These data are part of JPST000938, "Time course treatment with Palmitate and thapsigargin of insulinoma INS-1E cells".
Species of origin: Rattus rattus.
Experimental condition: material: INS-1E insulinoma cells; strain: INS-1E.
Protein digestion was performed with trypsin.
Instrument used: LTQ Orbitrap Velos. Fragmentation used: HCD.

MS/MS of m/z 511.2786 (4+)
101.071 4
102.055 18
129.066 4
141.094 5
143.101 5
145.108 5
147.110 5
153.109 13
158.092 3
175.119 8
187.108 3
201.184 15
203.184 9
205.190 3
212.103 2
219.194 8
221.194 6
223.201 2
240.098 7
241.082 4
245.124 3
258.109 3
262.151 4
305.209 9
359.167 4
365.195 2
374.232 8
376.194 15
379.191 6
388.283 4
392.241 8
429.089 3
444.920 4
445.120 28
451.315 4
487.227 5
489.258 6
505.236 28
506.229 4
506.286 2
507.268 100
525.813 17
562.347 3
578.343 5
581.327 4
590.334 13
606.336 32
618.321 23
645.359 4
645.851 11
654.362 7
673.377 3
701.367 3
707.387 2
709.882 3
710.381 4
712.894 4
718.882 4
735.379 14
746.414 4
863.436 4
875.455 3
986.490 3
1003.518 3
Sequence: [+304.2054]-SDVEQEK[+304.2054]IENSR (high)
Modified residues: an iTRAQ 8-plex tag on the N-terminus and an iTRAQ 8-plex tag on K7
Calculated mass: 2041.0901 Da
Explained intensity: 69%
Bonds covered: 11 of 11
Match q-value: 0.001
Measured neutral mass: 2041.085 Da
Peaks accounted for:
b2	507.27
b3	606.34
y4	505.24
y5	618.32
E immonium	102.06
y6^2	525.81
y3	376.19
b4	735.38
y7^2	590.33
y8-NH3^2	645.85
whole tag	305.21
b1	392.24
y1	175.12
int. EQ-H2O	240.10
y8^2	654.36
b2-H2O	489.26
a3	578.34
y4-H2O	487.23
y9^2	718.88
b5	863.44
Q immonium	101.07
b7^2	712.89
y8-H2O^2	645.36
y3-NH3	359.17
y9-NH3^2	710.38
y7-H2O^2	581.33
y2	262.15
y1-NH3	158.09
int. EQ	258.11
int. EK[+304.2054]	562.35
y9-H2O^2	709.88
y2-NH3	245.12
a4	707.39